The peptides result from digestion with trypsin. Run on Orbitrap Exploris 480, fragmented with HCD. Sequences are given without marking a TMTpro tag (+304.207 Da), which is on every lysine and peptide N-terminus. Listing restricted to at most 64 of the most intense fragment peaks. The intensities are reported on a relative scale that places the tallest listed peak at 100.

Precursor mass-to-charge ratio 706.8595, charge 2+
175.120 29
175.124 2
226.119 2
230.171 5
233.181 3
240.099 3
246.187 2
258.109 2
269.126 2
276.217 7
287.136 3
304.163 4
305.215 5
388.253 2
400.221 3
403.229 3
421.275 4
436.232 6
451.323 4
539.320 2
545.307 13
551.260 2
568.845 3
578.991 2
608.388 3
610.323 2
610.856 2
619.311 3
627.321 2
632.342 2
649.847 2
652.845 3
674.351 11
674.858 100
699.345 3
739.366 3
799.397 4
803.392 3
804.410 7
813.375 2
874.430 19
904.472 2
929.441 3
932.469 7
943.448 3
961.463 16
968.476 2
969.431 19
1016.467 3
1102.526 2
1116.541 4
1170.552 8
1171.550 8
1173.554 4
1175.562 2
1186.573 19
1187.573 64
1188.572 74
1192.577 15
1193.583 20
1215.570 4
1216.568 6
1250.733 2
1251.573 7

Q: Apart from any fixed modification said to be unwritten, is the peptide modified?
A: Yes, the peptide carries oxidation on M1.

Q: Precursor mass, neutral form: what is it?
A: The value is 1411.704 Da, the product of (m/z − 1.00728) and 2.

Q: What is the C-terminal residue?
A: R = arginine.

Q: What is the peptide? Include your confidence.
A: M[+15.9949]SAEEQLER
Match confidence: very high, 99%

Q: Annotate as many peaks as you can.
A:
175.120 y1
287.136 y2-NH3
304.163 y2
305.215 tag ion
400.221 y3-NH3
545.307 y4
610.323 b3
674.351 y5
674.858 parent-CH4SO(2+)
739.366 b4
803.392 y6
804.410 b5-CH4SO
874.430 y7
932.469 b6-CH4SO
943.448 y8-H2O
961.463 y8

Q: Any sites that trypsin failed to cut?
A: No site was missed.

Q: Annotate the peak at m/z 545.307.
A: The signal at m/z 545.307 corresponds to y4, namely the last 4 residues (QLER), charge 1+.

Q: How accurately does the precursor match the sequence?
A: The theoretical m/z is 706.8542, which gives an error of +7.5 ppm.

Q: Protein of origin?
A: Pleckstrin homology domain-containing family A member 7 (Plekha7, Q3UIL6), residues 1068 to 1076.